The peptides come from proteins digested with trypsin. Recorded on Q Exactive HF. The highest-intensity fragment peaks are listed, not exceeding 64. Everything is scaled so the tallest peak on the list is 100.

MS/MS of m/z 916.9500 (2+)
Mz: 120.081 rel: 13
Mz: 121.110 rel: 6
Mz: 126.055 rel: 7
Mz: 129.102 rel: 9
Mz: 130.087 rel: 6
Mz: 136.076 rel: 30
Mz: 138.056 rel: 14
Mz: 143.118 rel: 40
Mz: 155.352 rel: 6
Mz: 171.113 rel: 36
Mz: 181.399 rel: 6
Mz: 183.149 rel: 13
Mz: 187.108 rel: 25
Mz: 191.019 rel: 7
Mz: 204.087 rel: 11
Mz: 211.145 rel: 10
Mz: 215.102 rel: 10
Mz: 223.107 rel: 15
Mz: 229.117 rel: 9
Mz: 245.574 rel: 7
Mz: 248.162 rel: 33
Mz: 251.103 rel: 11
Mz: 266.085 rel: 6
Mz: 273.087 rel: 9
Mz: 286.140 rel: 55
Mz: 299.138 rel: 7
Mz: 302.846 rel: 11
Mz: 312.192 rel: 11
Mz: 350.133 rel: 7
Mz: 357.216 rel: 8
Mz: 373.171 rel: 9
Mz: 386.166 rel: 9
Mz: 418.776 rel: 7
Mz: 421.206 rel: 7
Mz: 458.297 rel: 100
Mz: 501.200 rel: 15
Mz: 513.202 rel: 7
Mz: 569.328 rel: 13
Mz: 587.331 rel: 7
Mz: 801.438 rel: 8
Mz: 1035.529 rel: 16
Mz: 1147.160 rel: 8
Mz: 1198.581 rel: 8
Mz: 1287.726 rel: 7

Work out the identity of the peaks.
- 120.081: immonium F
- 129.102: y1-H2O
- 130.087: y1-NH3
- 136.076: immonium Y
- 143.118: a2
- 171.113: b2
- 183.149: int PL-CO
- 187.108: int VS
- 211.145: int PL
- 215.102: int DV
- 223.107: int SY-CO
- 229.117: int LD
- 248.162: y2
- 251.103: int SY
- 286.140: b3
- 312.192: int PLT
- 350.133: int SFD
- 458.297: y4
- 501.200: int SYYS
- 569.328: y5-H2O
- 587.331: y5
- 801.438: y7
- 1035.529: y9
- 1198.581: y10

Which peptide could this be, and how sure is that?
GLDVSYYSFDVEPLTK
How sure: 99%
Runners-up: nothing close

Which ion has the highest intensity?
m/z 458.297, ion y4, the last 4 residues (PLTK), charge 1+.